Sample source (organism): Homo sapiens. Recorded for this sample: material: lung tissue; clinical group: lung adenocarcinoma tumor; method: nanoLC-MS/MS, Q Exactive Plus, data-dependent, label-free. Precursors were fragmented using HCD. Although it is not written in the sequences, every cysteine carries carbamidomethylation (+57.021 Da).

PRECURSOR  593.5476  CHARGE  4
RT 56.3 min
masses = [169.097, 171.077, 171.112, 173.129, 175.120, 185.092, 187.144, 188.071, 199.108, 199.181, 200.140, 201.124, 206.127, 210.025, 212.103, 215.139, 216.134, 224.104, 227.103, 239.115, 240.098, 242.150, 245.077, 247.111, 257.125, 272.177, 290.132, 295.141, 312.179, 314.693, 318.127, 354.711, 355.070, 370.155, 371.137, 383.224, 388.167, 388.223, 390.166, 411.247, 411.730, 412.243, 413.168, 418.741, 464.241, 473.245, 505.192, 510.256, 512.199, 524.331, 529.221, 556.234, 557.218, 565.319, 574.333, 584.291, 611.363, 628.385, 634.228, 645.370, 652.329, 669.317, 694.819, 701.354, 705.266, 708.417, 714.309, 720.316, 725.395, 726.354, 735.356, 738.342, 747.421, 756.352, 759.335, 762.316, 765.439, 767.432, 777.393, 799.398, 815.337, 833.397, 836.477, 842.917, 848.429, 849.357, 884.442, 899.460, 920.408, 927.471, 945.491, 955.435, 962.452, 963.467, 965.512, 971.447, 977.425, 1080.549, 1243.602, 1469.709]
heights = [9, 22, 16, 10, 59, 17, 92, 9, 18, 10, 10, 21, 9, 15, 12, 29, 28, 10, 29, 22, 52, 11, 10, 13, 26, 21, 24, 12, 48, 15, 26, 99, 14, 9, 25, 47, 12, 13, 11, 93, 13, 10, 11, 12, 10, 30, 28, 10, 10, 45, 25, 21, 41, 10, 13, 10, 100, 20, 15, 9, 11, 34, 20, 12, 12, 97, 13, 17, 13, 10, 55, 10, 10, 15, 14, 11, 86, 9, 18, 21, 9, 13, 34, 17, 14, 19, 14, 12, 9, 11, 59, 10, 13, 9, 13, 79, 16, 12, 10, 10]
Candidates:
- QQMWISKPEYDEAGPSIVHR | 90%
Modified residues: none; Formula: C105H159N29O32S; Protein: Actin, gamma-enteric smooth muscle (ACTG2, P63267); Protein positions: 354-373; Stretches of unproven order: P8-E9
Peak labels: 173.129 -> IS-CO internal, 175.120 -> y1, 185.092 -> PS internal, 199.108 -> PE-CO internal, 201.124 -> IS internal, 206.127 -> y3²⁺, 216.134 -> SK internal, 227.103 -> PE internal, 239.115 -> b2-H2O, 240.098 -> b2-NH3, 245.077 -> DE internal, 257.125 -> b2, 290.132 -> MW-CO internal, 312.179 -> y2, 318.127 -> MW internal, 354.711 -> y6²⁺, 370.155 -> b3-H2O, 371.137 -> b3-NH3, 383.224 -> y7²⁺, 388.167 -> b3, 390.166 -> PEY internal, 411.247 -> y3, 418.741 -> y8²⁺, 505.192 -> PEYD internal, 524.331 -> y4, 556.234 -> b4-H2O, 557.218 -> b4-NH3, 611.363 -> y5, 669.317 -> b5-H2O, 694.819 -> b11-H2O²⁺, 708.417 -> y6, 726.354 -> y13-H2O²⁺, 735.356 -> y13²⁺, 747.421 -> y7-H2O, 756.352 -> b6-H2O, 759.335 -> b12-H2O²⁺, 765.439 -> y7, 799.398 -> y14²⁺, 836.477 -> y8, 842.917 -> y15²⁺, 884.442 -> b7-H2O, 899.460 -> y16²⁺, 965.512 -> y9, 1080.549 -> y10, 1243.602 -> y11, 1469.709 -> y13